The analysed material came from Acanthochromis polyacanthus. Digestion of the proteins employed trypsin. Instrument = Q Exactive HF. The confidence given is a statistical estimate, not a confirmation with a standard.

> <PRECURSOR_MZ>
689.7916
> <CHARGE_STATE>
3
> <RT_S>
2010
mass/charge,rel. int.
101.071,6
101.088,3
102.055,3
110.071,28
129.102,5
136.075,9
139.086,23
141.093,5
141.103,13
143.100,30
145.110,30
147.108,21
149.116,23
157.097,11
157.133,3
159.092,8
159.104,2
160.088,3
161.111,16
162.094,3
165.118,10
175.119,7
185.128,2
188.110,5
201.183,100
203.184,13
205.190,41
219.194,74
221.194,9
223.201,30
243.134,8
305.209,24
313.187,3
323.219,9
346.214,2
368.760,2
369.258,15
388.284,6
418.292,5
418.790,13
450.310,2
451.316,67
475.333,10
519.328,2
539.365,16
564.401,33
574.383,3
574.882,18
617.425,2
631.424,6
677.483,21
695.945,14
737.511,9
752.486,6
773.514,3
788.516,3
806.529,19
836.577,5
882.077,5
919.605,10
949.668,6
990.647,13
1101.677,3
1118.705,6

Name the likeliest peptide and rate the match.
(itraq8)-K(itraq8)VLQALELLK(itraq8)
Posterior probability: 0.99

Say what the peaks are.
[(101.071, "Q immonium"), (102.055, "E immonium"), (305.209, "whole tag"), (313.187, "internal LQA"), (369.258, "b1(2+)"), (418.790, "b2(2+)"), (451.316, "y1"), (475.333, "b3(2+)"), (539.365, "b4(2+)"), (564.401, "y2"), (574.882, "b5(2+)"), (631.424, "b6(2+)"), (677.483, "y3"), (695.945, "b7(2+)"), (737.511, "b1"), (752.486, "b8(2+)"), (788.516, "y4-18"), (806.529, "y4"), (836.577, "b2"), (919.605, "y5"), (949.668, "b3"), (990.647, "y6"), (1101.677, "y7-17"), (1118.705, "y7")]